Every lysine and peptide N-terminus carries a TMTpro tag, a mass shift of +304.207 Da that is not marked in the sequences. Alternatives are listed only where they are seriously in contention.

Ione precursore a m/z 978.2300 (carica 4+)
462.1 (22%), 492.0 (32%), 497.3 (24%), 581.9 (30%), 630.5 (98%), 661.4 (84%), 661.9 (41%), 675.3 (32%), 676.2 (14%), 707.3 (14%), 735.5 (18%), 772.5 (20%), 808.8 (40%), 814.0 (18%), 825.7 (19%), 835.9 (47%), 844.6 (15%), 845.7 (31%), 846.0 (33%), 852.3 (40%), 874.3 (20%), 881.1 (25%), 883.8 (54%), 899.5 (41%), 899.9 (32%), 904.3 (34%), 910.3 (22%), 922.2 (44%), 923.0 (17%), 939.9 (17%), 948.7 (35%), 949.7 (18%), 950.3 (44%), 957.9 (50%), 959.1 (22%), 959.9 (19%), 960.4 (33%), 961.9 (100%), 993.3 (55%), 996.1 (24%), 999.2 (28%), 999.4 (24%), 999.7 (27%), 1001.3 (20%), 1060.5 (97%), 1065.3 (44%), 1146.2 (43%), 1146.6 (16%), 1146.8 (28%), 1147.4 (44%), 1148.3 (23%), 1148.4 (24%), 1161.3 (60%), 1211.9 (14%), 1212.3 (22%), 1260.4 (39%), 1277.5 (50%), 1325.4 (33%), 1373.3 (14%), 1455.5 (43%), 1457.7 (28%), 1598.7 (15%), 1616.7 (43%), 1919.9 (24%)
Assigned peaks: 675.3 (y5), 676.2 (y5 13C), 707.3 (b7++), 808.8 (y13++), 835.9 (b9++), 881.1 (y14-H2O++), 899.9 (b10++), 999.2 (y16++), 999.4 (y8), 1146.6 (y9), 1147.4 (b14++), 1212.3 (b15++), 1260.4 (y10), 1325.4 (b17++), 1455.5 (b19++), 1598.7 (y13-NH3)
What it could be:
  ADNNFN(deam)KEQQNAFYEILNM(ox)PNLNEEQR with an M+1 precursor (prob. 60%)
  ADNNFNKEQQN(deam)AFYEILNM(ox)PNLNEEQR with an M+1 precursor (prob. 5%)
  ADNNFN(deam)KEQQN(deam)AFYEILNM(ox)PNLNEEQR (prob. 5%)
  ADN(deam)NFNKEQQN(deam)AFYEILNM(ox)PNLNEEQR (prob. 5%)
Measured neutral mass: 3908.891 Da (M+1 peak)

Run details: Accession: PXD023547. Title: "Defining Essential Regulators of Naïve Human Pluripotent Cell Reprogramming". Organism of origin: Homo sapiens. Recorded for this sample: material: pluripotent stem cell chromatin; extract: anti-PCGF3+5 chromatin immunoprecipitation (RIME). Enzymatic digestion was performed using trypsin. Fragment spectra were generated by CID and measured on Orbitrap Fusion Lumos. Fragments were measured at unit resolution, so match them within 0.5 m/z.